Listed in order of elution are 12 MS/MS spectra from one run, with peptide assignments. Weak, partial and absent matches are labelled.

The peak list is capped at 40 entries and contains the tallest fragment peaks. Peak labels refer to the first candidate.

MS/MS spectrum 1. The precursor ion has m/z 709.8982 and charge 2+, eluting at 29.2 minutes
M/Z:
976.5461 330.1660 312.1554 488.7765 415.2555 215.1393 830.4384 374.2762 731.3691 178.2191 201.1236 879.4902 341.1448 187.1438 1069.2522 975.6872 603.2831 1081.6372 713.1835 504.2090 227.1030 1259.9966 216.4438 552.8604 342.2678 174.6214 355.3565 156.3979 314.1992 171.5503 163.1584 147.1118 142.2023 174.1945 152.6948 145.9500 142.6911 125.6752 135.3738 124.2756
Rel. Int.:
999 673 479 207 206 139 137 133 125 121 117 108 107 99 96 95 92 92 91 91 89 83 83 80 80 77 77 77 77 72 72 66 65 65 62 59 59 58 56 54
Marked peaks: 147.1118 y1 +K; 374.2762 y3 +KV; 879.4902 y8; 976.5461 y9 +P; 488.7765 y9++; 215.1393 b2 +LT; 330.1660 b3 +D; 312.1554 b3-H2O; 187.1438 a2; 341.1448 int PAGD; 504.2090 int PAGDY
Plausible peptides:
#1 LTDIPAGDYVKVK: firm, 99%
Mods: none | Monoisotopic mass: 1417.7817 Da | Bond coverage: 6 of 12

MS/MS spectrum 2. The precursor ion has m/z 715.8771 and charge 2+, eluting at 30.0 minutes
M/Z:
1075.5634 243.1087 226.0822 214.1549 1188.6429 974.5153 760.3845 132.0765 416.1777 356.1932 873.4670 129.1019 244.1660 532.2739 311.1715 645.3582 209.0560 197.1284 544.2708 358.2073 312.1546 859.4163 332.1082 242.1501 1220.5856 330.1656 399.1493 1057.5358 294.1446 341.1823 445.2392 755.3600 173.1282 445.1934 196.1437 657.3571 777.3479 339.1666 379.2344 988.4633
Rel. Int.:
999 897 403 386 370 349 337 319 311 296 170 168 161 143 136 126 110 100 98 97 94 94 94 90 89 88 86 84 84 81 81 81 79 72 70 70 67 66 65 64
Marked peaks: 244.1660 y2 +PK; 358.2073 y3 +N; 445.2392 y4 +S; 532.2739 y5 +S; 645.3582 y6 +L; 760.3845 y7 +D; 873.4670 y8 +L; 974.5153 y9 +T; 1075.5634 y10 +T; 1188.6429 y11 +I; 243.1087 b2 +NQ; 356.1932 b3 +I; 129.1019 y1-H2O; 341.1823 y3-NH3; 226.0822 b2-NH3; 339.1666 b3-NH3; 214.1549 int QI-CO; 242.1501 int QI; 312.1546 int TLD-H2O; 330.1656 int TLD
Plausible peptides:
#1 NQITTLDLSSNPK: firm, 99%
Mods: none | Monoisotopic mass: 1429.7413 Da | Bond coverage: 10 of 12

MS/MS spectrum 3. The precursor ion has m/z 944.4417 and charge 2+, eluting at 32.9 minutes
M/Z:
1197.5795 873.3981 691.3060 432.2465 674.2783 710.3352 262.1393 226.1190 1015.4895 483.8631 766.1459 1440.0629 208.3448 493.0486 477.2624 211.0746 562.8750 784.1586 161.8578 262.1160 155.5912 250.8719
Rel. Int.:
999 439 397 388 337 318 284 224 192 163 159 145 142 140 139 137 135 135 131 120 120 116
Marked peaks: 262.1393 y2 +DK; 432.2465 y4 +GL; 710.3352 y6 +YD; 873.3981 y7 +Y; 1197.5795 y10 +PNI; 691.3060 b6; 1015.4895 b9 +PNI; 226.1190 b2-H2O; 674.2783 b6-NH3
Plausible peptides:
#1 KDEFGNPNIYYDGLDK: good, 90%
Mods: none | Monoisotopic mass: 1886.8687 Da | Bond coverage: 5 of 15

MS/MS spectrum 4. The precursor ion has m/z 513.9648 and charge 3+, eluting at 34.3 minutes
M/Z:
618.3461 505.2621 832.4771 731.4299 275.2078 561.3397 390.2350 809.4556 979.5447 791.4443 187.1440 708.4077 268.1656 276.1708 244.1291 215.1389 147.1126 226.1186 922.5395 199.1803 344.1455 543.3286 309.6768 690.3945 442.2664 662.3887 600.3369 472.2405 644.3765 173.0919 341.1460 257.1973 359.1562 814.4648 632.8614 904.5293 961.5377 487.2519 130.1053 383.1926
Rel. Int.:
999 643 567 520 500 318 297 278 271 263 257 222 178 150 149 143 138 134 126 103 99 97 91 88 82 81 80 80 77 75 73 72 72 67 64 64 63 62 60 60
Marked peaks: 147.1126 y1 +K; 275.2078 y2 +K; 390.2350 y3 +D; 505.2621 y4 +D; 618.3461 y5 +I; 309.6768 y5++; 731.4299 y6 +L; 832.4771 y7 +T; 979.5447 y8 +F; 632.8614 y11++ +ATL; 276.1708 b2 +FK; 561.3397 b5 +ATL; 708.4077 b6 +F; 809.4556 b7 +T; 922.5395 b8 +L; 257.1973 y2-H2O; 487.2519 y4-H2O; 244.1291 y4-H2O++; 600.3369 y5-H2O; 814.4648 y7-H2O; 961.5377 y8-H2O; 543.3286 b5-H2O; 690.3945 b6-H2O; 791.4443 b7-H2O; 904.5293 b8-H2O; 173.0919 int AT; 187.1440 int TL-CO; 215.1389 int TL; 344.1455 int IDD; 359.1562 int DDK; 472.2405 int IDDK
Plausible peptides:
#1 FKATLFTLIDDKK: firm, 99%
Mods: none | Monoisotopic mass: 1538.8708 Da | Bond coverage: 9 of 12

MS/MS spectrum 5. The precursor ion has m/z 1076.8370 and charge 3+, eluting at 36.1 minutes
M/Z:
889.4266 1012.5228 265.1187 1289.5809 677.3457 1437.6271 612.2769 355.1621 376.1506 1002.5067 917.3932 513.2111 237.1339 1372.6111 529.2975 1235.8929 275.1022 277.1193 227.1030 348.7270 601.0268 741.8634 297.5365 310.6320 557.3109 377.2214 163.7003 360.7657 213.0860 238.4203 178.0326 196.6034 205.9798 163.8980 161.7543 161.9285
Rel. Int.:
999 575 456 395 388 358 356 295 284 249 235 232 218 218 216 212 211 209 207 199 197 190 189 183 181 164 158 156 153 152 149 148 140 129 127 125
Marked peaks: 377.2214 y3 +VMK; 677.3457 y5 +YH; 889.4266 y7 +PD; 1002.5067 y8 +I; 1289.5809 b11; 1372.6111 y12-CH4SO; 275.1022 b2-H2O; 376.1506 b3-H2O; 917.3932 b8-H2O; 265.1187 a2; 355.1621 int PEQ; 513.2111 int PDYH; 612.2769 int PDYHV
Plausible peptides:
#1 EYTEANNIKPEQVLYM(ox)GDDIPDYHVMK: tentative, 60%

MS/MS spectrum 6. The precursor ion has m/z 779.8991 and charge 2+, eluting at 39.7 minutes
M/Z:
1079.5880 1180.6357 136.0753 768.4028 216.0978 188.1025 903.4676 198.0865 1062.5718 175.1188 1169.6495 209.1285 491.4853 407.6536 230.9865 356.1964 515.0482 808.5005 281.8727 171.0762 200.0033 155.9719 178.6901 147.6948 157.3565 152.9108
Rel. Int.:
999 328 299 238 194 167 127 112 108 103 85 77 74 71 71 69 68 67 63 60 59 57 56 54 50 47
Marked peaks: 175.1188 y1 +R; 768.4028 y6; 1079.5880 y9 +PTL; 1180.6357 y10 +T; 216.0978 b2 +NT; 198.0865 b2-H2O; 188.1025 a2; 136.0753 imm(Y)
Plausible peptides:
#1 NTYTPTLPFSYVR: good, 90%
Mods: none | Monoisotopic mass: 1557.7827 Da | Bond coverage: 5 of 12

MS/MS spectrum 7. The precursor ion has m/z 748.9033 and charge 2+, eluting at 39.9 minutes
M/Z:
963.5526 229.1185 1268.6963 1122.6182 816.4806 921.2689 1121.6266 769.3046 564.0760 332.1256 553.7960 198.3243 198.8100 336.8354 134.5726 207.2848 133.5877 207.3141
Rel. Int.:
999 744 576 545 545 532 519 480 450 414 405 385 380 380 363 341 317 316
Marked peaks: 816.4806 y7; 963.5526 y8 +F; 1121.6266 y10 +SA; 1268.6963 y11 +F; 229.1185 b2 +ID
Plausible peptides:
#1 IDFSAFAEKDLLK: good, 90%
Mods: none | Monoisotopic mass: 1495.7922 Da | Bond coverage: 4 of 12

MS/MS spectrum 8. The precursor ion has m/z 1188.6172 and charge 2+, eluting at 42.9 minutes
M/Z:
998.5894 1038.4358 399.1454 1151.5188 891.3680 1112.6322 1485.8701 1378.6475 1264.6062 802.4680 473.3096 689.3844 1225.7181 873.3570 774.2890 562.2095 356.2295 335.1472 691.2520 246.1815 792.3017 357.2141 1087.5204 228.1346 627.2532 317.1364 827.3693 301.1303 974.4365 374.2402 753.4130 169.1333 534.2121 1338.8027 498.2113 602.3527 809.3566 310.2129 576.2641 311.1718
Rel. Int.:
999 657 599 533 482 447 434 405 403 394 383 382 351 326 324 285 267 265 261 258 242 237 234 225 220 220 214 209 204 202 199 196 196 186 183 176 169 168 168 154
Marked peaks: 246.1815 y2 +VK; 374.2402 y3 +Q; 473.3096 y4 +V; 602.3527 y5 +E; 689.3844 y6 +S; 802.4680 y7 +L; 998.5894 y9 +PV; 1112.6322 y10 +N; 1225.7181 y11 +L; 1338.8027 y12 +I; 1485.8701 y13 +F; 399.1454 b3 +M(ox)NH; 562.2095 b4 +Y; 691.2520 b5 +E; 792.3017 b6 +T; 891.3680 b7 +V; 1038.4358 b8 +F; 1151.5188 b9 +I; 1264.6062 b10 +L; 1378.6475 b11 +N; 356.2295 y3-H2O; 357.2141 y3-NH3; 335.1472 b3-CH4SO; 498.2113 b4-CH4SO; 627.2532 b5-CH4SO; 774.2890 b6-H2O; 827.3693 b7-CH4SO; 873.3570 b7-H2O; 974.4365 b8-CH4SO; 1087.5204 b9-CH4SO; 534.2121 a4; 228.1346 int LN; 301.1303 int HY; 310.2129 int PVL; 311.1718 int NPV
Plausible peptides:
#1 M(ox)NHYETVFILNPVLSEVQVK: firm, 99%
Mods: oxidation on M1 | Monoisotopic mass: 2375.2195 Da | Bond coverage: 15 of 19

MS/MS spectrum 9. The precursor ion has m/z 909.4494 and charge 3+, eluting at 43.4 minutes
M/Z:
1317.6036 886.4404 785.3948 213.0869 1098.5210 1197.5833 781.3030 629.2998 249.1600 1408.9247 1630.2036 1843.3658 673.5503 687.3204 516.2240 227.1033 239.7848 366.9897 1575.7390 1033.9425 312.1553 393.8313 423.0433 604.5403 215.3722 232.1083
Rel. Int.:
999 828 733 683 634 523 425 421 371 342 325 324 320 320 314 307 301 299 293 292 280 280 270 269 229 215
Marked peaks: 1317.6036 y10; 516.2240 b4; 629.2998 b5 +I; 785.3948 b7 +GV; 886.4404 b8 +T; 1098.5210 b10 +PD; 1197.5833 b11 +V; 213.0869 int PD; 227.1033 int PE; 312.1553 int PDV; 781.3030 int PEFYED
Plausible peptides:
#1 SHQYIGVTPDVVLPEFYEDVYQK: good, 90%
Mods: none | Monoisotopic mass: 2725.3275 Da | Bond coverage: 7 of 22

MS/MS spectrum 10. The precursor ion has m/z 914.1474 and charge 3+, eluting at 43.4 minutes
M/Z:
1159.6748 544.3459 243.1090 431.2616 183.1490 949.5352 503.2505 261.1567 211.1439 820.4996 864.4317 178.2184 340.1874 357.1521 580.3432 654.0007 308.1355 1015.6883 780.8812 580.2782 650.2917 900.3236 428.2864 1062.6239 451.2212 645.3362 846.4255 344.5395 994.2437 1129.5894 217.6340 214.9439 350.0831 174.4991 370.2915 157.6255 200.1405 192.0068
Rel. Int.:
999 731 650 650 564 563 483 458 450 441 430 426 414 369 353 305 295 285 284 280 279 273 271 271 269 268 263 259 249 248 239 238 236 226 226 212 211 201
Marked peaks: 261.1567 y3 +GGK; 431.2616 y5 +GL; 544.3459 y6 +L; 820.4996 y8 +YI; 949.5352 y9 +E; 1062.6239 y10 +I; 1159.6748 y11 +P; 580.3432 y11++; 243.1090 b2 +NQ; 357.1521 b3 +N; 864.4317 b7; 645.3362 b11++; 846.4255 b7-H2O; 580.2782 b10-NH3++; 183.1490 int PI-CO; 211.1439 int PI; 340.1874 int EPI; 503.2505 int LYEP
Plausible peptides:
#1 NQNIHKEPTNLYEPIEYILGLGGK: good, 90%
Mods: none | Monoisotopic mass: 2739.4232 Da | Bond coverage: 11 of 23

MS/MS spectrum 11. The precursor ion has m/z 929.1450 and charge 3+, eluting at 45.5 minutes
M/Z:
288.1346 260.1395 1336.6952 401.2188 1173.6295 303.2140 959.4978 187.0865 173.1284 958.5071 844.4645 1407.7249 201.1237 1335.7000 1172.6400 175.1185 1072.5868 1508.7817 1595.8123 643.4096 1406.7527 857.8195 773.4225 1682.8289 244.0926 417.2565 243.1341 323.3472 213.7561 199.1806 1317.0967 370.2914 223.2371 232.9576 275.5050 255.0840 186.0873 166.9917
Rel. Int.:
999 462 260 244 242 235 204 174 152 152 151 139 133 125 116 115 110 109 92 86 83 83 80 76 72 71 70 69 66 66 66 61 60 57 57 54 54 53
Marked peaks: 175.1185 y1 +R; 303.2140 y2 +K; 417.2565 y3 +N; 773.4225 y6 +ENI; 844.4645 y7 +A; 958.5071 y8 +N; 1172.6400 y10 +TL; 1335.7000 y11 +Y; 288.1346 b2 +TW; 401.2188 b3 +I; 260.1395 a2; 173.1284 int LS-CO; 186.0873 int NA; 201.1237 int LS; 243.1341 int IE; 244.0926 int EN
Plausible peptides:
#1 TWILSIENFSSTAYTLNAENINKR: good, 90%
Mods: none | Monoisotopic mass: 2784.4083 Da | Bond coverage: 10 of 23

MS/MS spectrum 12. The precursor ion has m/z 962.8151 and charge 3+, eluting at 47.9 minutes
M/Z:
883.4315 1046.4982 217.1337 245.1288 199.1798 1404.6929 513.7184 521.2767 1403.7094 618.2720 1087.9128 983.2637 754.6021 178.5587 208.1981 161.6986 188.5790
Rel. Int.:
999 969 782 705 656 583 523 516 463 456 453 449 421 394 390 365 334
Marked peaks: 521.2767 y5; 883.4315 y8 +FSQ; 1046.4982 y9 +Y; 1403.7094 y12 +PFL; 199.1798 a2
Plausible peptides:
#1 IILGYAHSWENAGAPFLYFSQMVGSK: tentative, 60%

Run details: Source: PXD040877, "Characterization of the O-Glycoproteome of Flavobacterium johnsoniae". Organism(s): Flavobacterium johnsoniae UW101. The sample: strain: UW101; extract: SDS-PAGE gel bands, trypsin digest. Cleavage enzyme: trypsin. The instrument in this experiment was Orbitrap Fusion Lumos.